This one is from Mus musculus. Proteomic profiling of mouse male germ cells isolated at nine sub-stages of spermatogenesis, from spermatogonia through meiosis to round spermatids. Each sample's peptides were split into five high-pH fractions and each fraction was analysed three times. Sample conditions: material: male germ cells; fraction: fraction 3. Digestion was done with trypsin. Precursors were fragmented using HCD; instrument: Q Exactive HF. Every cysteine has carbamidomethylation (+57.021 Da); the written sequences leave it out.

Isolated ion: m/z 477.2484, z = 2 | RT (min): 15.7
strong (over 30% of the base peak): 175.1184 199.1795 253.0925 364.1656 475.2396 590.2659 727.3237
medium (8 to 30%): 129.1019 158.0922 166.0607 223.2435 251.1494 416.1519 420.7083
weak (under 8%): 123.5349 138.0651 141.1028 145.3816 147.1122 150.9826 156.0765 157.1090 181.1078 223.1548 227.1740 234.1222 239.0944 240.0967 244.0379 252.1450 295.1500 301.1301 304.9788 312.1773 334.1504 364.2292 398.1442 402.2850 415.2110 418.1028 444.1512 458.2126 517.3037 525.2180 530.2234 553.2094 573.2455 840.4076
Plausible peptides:
1) LLHDYHR - very high
Formula: C43H64N14O11 | Precursor mass error: -5.9 ppm | Share of listed intensity explained: 82% | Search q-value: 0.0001 | Measured neutral mass: 952.482 Da
Peaks accounted for:
* 175.1184 = y(1) +R
* 312.1773 = y(2) +H
* 475.2396 = y(3) +Y
* 590.2659 = y(4) +D
* 727.3237 = y(5) +H
* 364.1656 = y(5) 2+
* 840.4076 = y(6) +L
* 420.7083 = y(6) 2+
* 227.1740 = b(2) +LL
* 364.2292 = b(3) +H
* 157.1090 = y(1)-H2O
* 158.0922 = y(1)-NH3
* 295.1500 = y(2)-NH3
* 458.2126 = y(3)-NH3
* 199.1795 = a(2)
* 223.1548 = int. LH-CO
* 251.1494 = int. LH
* 253.0925 = int. HD
* 301.1301 = int. YH
* 416.1519 = int. HDY
* 553.2094 = int. HDYH